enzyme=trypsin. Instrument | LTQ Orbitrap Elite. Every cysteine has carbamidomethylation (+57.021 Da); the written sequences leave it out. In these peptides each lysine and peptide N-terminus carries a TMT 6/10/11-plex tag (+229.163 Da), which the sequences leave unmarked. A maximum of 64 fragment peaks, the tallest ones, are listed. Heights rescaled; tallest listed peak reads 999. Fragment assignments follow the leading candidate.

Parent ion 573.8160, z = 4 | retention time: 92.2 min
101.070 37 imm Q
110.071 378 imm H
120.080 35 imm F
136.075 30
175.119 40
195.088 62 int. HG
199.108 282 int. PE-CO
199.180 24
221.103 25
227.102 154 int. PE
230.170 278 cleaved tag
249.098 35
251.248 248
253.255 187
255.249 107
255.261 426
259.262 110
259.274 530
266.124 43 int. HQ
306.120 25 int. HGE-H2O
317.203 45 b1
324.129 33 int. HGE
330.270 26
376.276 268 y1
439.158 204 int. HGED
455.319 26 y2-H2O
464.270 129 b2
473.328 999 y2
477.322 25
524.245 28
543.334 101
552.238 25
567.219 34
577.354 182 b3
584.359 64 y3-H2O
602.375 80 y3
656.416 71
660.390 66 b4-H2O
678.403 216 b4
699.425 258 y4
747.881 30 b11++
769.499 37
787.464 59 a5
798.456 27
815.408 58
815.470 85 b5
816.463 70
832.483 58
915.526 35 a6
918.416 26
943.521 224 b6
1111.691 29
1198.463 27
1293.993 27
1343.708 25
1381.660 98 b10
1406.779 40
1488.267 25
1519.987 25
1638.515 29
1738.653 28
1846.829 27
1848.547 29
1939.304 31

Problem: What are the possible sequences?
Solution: SFITHQHGEDLVPEPK (firm)
Probable second peptide in the scan: AIELLHGQNIGGNR, charge 3, m/z 574.33; its peaks: y1 at 175.12, b3 at 543.33, b4 at 656.42, b5 at 769.50, y8 at 815.41